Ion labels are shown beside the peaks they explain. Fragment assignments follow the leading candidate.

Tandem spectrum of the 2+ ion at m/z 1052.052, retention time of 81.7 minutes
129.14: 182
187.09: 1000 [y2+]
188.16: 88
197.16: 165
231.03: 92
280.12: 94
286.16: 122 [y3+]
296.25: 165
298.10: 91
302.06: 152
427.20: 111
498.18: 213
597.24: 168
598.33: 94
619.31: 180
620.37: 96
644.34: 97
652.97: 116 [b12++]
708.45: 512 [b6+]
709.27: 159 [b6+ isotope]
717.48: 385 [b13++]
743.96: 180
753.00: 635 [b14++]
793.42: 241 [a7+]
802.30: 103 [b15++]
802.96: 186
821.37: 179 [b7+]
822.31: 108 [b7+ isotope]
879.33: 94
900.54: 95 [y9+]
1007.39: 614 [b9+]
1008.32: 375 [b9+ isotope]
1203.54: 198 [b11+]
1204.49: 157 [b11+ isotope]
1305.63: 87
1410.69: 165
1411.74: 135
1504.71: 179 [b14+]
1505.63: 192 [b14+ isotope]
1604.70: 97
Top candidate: KTAEDYLGEPVTEAVITVPA
Probability: 99%
Could also be: none close
Modified residues: none
Share of listed intensity explained: 65%
Backbone bonds with an ion: 10 of 19
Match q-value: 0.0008
Neutral mass: 2102.089 Da
Peptide ends: one end was not made by the enzyme
Order taken from the database: K1-Y6, G8-E9, P10-V11, I16-T17, P19-A20

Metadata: The peptides come from proteins digested with trypsin. Fragmentation was carried out by HCD, with Orbitrap Fusion as the instrument. Fragment masses are of low resolution, good to about 0.5 m/z.